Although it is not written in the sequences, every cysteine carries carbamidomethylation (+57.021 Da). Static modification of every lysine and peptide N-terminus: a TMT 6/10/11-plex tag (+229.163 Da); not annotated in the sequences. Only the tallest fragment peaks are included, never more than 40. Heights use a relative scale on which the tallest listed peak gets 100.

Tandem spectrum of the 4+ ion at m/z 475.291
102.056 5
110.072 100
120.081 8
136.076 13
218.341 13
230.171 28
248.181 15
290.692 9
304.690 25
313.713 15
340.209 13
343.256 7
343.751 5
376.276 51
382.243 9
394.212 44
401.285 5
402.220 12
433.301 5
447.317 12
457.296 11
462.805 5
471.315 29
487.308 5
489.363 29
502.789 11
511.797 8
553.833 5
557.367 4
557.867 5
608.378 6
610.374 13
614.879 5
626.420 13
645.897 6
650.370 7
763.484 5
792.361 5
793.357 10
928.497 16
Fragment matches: 376.276: y(1); 489.363: y(2); 626.420: y(3); 313.713: y(3)^2; 763.484: y(4); 382.243: y(4)^2; 553.833: y(7)^2; 610.374: y(8)^2; 645.897: y(9)^2; 343.256: b(1); 471.315: b(2); 608.378: b(3); 304.690: b(3)^2; 340.209: b(4)^2; 511.797: b(7)^2; 502.789: b(7)-H2O^2; 102.056: Imm-E; 110.072: Imm-H; 230.171: cleaved tag
Rank 1: IQHALETIHHLK (firm, 99%)
Calculated monoisotopic mass: 1897.1303 Da
Matched intensity: 64%
Backbone bonds with an ion: 10 of 11
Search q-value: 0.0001
Observed mass: 1897.135 Da

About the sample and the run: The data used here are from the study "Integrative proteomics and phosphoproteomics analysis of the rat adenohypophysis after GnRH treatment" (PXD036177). Material from Rattus norvegicus was analysed. Adenohypophysis lysed in 8 M urea, reduced, alkylated, trypsin digested, TMT labelled, high-pH reverse-phase fractionated, IMAC phosphopeptide enrichment; EASY-nLC 1200 nanoLC coupled to Q Exactive HF-X, DDA, MaxQuant. Recorded for this sample: material: adenohypophysis; multiplexed conditions: negative control and GnRH (gonadorelin) treated. The proteins had been digested by trypsin. The data were collected using HCD fragmentation.